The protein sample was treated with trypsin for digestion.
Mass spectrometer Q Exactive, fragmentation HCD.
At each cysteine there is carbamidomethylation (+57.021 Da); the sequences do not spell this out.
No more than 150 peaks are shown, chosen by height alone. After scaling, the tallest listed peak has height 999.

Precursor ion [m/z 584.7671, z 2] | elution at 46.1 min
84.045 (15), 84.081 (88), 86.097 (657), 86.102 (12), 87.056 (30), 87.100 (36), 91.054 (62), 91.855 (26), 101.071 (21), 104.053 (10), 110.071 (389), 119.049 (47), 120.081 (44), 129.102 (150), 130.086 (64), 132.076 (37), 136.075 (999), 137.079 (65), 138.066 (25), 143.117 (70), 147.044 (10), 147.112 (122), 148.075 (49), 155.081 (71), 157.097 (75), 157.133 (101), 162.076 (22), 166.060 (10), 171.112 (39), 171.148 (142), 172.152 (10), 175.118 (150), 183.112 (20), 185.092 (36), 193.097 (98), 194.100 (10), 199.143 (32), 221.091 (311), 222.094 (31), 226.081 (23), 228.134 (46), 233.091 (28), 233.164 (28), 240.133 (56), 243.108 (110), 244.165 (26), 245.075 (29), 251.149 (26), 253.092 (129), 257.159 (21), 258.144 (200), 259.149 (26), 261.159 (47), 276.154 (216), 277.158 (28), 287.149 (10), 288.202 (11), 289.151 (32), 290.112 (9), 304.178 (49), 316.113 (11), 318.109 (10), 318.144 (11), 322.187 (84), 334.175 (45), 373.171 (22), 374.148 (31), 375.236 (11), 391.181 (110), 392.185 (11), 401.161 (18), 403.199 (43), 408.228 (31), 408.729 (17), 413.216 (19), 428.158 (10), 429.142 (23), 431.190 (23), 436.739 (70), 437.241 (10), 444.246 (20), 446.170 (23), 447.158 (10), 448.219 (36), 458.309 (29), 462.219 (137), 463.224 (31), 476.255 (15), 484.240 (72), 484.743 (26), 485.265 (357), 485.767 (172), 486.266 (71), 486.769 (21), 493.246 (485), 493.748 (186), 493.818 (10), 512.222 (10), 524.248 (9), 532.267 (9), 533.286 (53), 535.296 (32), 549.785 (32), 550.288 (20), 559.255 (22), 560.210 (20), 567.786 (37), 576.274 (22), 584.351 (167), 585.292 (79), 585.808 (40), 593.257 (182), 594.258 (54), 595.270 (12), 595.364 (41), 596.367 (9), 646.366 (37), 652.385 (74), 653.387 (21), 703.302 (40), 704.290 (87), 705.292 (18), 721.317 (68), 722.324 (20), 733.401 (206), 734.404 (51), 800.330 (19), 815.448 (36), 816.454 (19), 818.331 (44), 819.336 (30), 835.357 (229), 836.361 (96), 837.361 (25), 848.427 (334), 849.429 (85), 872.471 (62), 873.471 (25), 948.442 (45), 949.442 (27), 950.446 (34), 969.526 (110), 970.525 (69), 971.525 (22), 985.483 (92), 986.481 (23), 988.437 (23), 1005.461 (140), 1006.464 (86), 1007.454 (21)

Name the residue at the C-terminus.
Lysine, symbol K.

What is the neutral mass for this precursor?
Take the m/z, subtract 1.00728, multiply what remains by 2, and you get 1167.520 Da.

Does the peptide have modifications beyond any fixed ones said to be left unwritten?
No modification to report.

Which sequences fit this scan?
YGLNQMADEK (99%)

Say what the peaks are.
136.075 is Imm-Y, 86.097 is Imm-L/I, 221.091 is b2, 835.357 is y7, 276.154 is y2, 258.144 is y2-H2O, 593.257 is y5, 129.102 is y1-H2O, 1005.461 is y9, 462.219 is y4, 147.112 is y1, 391.181 is y3, 243.108 is internal NQ, 193.097 is a2, 836.361 is y7 13C, 84.081 is Imm-K-NH3, 704.290 is y6-NH3, 1006.464 is y9 13C, 143.117 is internal GL-CO, 721.317 is y6, 137.079 is Imm-Y 13C, 130.086 is y1-NH3, 594.258 is y5 13C, 228.134 is internal LN, 948.442 is y8, 334.175 is b3, 818.331 is y7-NH3, 703.302 is y6-H2O, 171.112 is internal GL, 448.219 is b4, 87.100 is Imm-L/I 13C, 463.224 is y4 13C, 222.094 is b2 13C, 374.148 is internal NQM, 819.336 is y7-NH3 13C, 87.056 is Imm-N, 245.075 is internal DE, 277.158 is y2 13C, 949.442 is y8 13C, 259.149 is y2-H2O 13C, 837.361 is y7 13C2, 446.170 is internal QMAD, 988.437 is y9-NH3, 431.190 is b4-NH3, 559.255 is b5-NH3, 576.274 is b5, 373.171 is y3-H2O, 101.071 is Imm-Q, 722.324 is y6 13C, 413.216 is internal GLNQ, 705.292 is y6-NH3 13C, 84.045 is Imm-E-H2O, 392.185 is y3 13C, 316.113 is internal ADE, 194.100 is a2 13C, 104.053 is Imm-M, 318.109 is internal MAD

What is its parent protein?
Plasma membrane ATPase 1 (PMA1, P05030), residues 100 to 109.

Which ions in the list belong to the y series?
y1, y2, y3, y4, y5, y6, y7, y8 and y9.

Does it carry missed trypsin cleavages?
It has none.